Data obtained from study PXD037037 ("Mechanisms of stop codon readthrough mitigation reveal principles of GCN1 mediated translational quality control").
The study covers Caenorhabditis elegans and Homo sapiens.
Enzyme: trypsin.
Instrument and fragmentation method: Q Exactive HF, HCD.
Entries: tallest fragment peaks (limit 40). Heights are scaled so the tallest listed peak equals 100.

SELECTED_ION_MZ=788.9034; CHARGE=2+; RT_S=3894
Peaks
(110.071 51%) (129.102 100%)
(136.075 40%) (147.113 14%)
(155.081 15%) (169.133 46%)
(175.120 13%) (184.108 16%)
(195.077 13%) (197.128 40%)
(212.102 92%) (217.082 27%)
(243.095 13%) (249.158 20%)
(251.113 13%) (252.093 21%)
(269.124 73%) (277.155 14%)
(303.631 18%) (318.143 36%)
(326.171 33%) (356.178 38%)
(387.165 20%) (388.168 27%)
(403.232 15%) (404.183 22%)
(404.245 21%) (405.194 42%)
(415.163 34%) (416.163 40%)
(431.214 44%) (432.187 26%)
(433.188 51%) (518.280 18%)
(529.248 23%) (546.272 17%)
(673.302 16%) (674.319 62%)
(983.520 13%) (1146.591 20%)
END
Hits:
* KIETFLNHYPVES: weak
Assignments:
y4: 431.214
b8: 983.520
b9 +Y: 1146.591
y2-H2O: 217.082
imm H: 110.071
imm Y: 136.075